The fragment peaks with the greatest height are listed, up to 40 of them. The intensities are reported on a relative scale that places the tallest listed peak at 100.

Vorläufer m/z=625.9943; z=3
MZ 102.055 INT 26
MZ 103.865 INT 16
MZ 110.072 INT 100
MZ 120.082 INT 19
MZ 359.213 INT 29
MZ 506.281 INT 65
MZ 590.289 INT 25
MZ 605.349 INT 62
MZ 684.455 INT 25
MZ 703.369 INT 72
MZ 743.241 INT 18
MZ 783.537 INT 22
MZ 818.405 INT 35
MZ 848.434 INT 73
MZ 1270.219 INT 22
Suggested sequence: [TMT6plex]-EFVEGGPLDLFMHR [99%]
Mods: a TMT 6/10/11-plex tag on the N-terminus | Explained intensity: 83% | Bond coverage: 7 of 13 | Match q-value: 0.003 | Source protein: Tyrosine-protein kinase JAK1 (JAK1, P23458) | Protein's organism: Homo sapiens | Specificity: one end was not made by the enzyme | Order taken from the database: E4-G6, P7-L8, F11-R14
Ions assigned:
102.06 immonium E
110.07 immonium H
120.08 immonium F
359.21 b1
506.28 b2
590.29 y4
605.35 b3
703.37 y5
818.41 y6
848.43 b6

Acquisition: Origin (species): Homo sapiens. Recorded for this sample: material: lysate mix of HEK293, K-562, HepG2 cells and placenta; method: kinobeads pull-down, TMT labelled. The proteins underwent trypsin digestion.